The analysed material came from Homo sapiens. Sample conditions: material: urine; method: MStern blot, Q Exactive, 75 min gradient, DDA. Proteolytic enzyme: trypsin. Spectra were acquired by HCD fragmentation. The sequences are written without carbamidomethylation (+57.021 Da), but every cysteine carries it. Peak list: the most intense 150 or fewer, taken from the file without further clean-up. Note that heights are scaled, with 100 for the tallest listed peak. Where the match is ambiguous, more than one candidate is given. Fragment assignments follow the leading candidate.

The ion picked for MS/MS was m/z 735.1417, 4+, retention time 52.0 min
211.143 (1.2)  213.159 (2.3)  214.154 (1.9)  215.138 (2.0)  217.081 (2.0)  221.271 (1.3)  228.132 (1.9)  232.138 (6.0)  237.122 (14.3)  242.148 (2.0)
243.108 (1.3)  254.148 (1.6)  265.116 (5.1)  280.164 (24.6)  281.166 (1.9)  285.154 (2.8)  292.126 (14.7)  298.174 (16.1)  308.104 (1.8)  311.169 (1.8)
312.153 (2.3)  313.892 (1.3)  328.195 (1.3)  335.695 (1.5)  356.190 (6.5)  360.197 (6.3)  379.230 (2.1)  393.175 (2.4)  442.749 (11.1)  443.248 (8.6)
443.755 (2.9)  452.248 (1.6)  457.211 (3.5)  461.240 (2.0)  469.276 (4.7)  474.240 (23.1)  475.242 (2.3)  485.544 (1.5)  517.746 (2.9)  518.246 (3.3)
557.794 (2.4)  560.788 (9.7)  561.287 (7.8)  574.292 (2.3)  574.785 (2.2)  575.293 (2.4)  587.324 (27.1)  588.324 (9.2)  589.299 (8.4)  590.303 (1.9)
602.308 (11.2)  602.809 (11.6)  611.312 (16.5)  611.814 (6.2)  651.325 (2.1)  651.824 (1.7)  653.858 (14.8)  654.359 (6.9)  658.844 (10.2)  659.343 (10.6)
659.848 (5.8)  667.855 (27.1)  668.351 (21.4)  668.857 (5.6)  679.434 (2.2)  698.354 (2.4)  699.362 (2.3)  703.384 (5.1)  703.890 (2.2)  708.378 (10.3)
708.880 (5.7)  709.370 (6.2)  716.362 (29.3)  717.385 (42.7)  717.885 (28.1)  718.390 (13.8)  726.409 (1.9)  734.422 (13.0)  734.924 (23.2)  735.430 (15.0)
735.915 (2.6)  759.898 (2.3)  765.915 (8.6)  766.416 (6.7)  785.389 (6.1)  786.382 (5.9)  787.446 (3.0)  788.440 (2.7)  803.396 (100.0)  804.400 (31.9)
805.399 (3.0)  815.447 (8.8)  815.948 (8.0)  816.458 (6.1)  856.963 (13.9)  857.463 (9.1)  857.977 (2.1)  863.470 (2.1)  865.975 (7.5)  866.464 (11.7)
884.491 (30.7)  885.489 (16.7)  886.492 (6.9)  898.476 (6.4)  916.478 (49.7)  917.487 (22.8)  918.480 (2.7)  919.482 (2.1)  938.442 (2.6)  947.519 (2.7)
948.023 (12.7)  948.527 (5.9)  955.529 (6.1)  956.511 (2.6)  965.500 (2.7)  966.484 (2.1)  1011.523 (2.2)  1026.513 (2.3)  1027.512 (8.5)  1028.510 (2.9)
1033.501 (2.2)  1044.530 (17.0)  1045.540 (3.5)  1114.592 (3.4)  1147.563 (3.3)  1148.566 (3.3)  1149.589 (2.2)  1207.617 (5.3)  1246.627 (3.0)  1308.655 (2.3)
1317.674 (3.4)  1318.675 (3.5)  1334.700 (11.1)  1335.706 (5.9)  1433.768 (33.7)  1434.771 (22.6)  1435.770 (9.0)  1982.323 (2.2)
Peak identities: 213.159 int(IV), 214.154 int(QL-CO), 215.138 int(TI), 217.081 int(SE), 228.132 int(LN), 232.138 y2, 237.122 int(TY-CO), 242.148 int(QL), 243.108 int(NQ), 265.116 int(TY), 280.164 int(PVT-H2O), 281.166 int(PVT-H2O) 13C, 285.154 b3, 292.126 int(YQ), 298.174 int(PVT), 328.195 a4, 356.190 b4, 360.197 y3, 393.175 int(TYQ), 443.248 int(ETIV), 452.248 b5-NH3, 457.211 y4-NH3, 461.240 int(PVTY), 469.276 b5, 474.240 y4, 475.242 y4 13C, 560.788 b10 2+, 561.287 b10 2+ 13C, 587.324 y5, 588.324 y5 13C, 589.299 int(PVTYQ), 590.303 int(PVTYQ) 13C, 602.308 b11-H2O 2+, 602.809 b11-H2O 2+ 13C, 611.312 b11 2+, 611.814 b11 2+ 13C, 658.844 b12-H2O 2+, 659.343 b12-NH3 2+, 659.848 b12-NH3 2+ 13C, 667.855 b12 2+, 668.351 b12 2+ 13C, 668.857 b12 2+ 13C2, 698.354 y6-H2O, 708.378 b13-H2O 2+, 708.880 b13-H2O 2+ 13C, 716.362 y6, 717.385 b13 2+, 717.885 b13 2+ 13C, 718.390 b13 2+ 13C2, 726.409 b7, 765.915 b14 2+, 766.416 b14 2+ 13C, 785.389 y7-H2O, 803.396 y7, 804.400 y7 13C, 805.399 y7 13C2, 815.447 b15 2+, 815.948 b15 2+ 13C, 856.963 b16-H2O 2+, 857.463 b16-H2O 2+ 13C, 863.470 b8, 865.975 b16 2+, 898.476 y8-H2O, 916.478 y8, 917.487 y8 13C, 965.500 y17-NH3 2+, 1011.523 b18 2+, 1027.512 y9-NH3, 1028.510 y9-NH3 13C, 1044.530 y9, 1045.540 y9 13C, 1207.617 y10, 1308.655 y11, 1317.674 b12-NH3, 1318.675 y23-NH3 2+, 1334.700 b12, 1335.706 b12 13C, 1433.768 b13, 1434.771 b13 13C, 1435.770 b13 13C2
Best hit: VANALKEHQETIVPVTYQLSELNQGR (99%)
Elemental formula: C128H209N37O42
Mass error: +0.7 ppm
Share of listed intensity explained: 76%
Bonds covered: 20 of 25
Precursor neutral mass: 2936.538 Da
Order not shown by the fragments: V1-N3, K6-E7, Q9-E10, G25-R26
Likely also present: FCGTFRPAPLVAPGNQVTLR/3 at m/z 734.39, with 308.104 b2, 884.491 y8, 955.529 y9, 1147.563 b10, 1246.627 b11